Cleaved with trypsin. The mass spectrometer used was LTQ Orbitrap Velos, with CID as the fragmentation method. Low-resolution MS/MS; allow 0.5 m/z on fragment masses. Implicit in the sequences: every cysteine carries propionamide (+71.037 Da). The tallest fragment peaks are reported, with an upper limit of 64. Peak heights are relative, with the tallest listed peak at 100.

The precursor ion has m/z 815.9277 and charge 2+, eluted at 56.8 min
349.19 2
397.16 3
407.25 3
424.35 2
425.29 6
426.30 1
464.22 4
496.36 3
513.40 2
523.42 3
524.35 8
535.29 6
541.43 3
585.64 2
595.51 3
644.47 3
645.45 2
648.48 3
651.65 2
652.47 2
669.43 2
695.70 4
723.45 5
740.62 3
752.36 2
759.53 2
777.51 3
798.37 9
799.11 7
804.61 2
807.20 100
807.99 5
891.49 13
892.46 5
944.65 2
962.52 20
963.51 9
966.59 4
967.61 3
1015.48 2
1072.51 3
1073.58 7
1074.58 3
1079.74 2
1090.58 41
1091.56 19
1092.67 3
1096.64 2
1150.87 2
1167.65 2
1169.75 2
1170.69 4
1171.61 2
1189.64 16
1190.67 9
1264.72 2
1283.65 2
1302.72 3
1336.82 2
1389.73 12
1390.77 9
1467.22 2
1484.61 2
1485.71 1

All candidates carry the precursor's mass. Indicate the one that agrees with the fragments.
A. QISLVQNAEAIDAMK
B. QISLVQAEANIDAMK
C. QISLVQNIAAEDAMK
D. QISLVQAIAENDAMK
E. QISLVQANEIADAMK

The peptide is QISLVQANEIADAMK (E).

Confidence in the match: near certain, 99%
Assigned peaks: 807.20 -> precursor-H2O²⁺; 1090.58 -> y10; 962.52 -> y9; 1091.56 -> y10+i; 1189.64 -> y11; 891.49 -> y8; 1389.73 -> y13; 1390.77 -> y13+i; 963.51 -> y9+i; 1190.67 -> y11+i; 524.35 -> b5-NH3; 1073.58 -> y10-NH3; 425.29 -> b4-NH3; 535.29 -> y5; 892.46 -> y8+i; 723.45 -> b7-NH3; 966.59 -> b9-NH3; 464.22 -> y4; 648.48 -> y6; 1072.51 -> y10-H2O; 777.51 -> y7; 523.42 -> b5-H2O; 1302.72 -> y12; 541.43 -> b5; 740.62 -> b7; 595.51 -> y11²⁺; 1074.58 -> y10-NH3+i; 967.61 -> b9-NH3+i; 1079.74 -> b10-NH3; 669.43 -> b6; 1096.64 -> b10; 1336.82 -> b13-NH3; 1167.65 -> b11; 424.35 -> b4-H2O; 349.19 -> y3; 1264.72 -> b12-H2O; 426.30 -> b4-NH3+i